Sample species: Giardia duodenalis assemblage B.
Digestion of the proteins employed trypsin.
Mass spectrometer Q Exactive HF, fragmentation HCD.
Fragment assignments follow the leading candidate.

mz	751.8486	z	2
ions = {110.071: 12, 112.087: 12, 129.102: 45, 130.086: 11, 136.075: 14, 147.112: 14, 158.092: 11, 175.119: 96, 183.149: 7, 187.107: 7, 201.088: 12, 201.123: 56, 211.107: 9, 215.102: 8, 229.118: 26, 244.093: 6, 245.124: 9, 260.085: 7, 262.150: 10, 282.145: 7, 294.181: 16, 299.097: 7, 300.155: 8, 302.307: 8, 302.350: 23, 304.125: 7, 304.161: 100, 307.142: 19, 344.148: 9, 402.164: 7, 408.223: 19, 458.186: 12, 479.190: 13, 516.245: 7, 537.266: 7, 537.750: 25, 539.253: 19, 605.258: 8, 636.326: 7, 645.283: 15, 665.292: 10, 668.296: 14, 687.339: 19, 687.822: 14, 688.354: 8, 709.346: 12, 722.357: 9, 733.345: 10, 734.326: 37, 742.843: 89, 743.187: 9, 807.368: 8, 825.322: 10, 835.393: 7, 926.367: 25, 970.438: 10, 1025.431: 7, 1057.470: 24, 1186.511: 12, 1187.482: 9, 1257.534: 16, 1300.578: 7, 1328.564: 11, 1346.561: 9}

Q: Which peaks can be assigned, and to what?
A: y1 +R 175.12, y2 +S 262.15, y4 +NY 539.25, y5 +E 668.30, y8^2 +SYR 537.75, b2 +EV 229.12, b3 +A 300.16, b7 835.39, b11 1328.56, y1-NH3 158.09, y2-NH3 245.12, y6-NH3 807.37, y7-NH3 970.44, y8-NH3 1057.47, y9-NH3 1186.51, y10-NH3 1257.53, b2-H2O 211.11, b3-H2O 282.15, a2 201.12, a11 1300.58, precursor-H2O^2 742.84, int. AE 201.09, int. EN 244.09, Imm-R-NH3 112.09, Imm-Y 136.08

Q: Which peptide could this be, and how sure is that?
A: EVAESYRENYSR, probability 0.99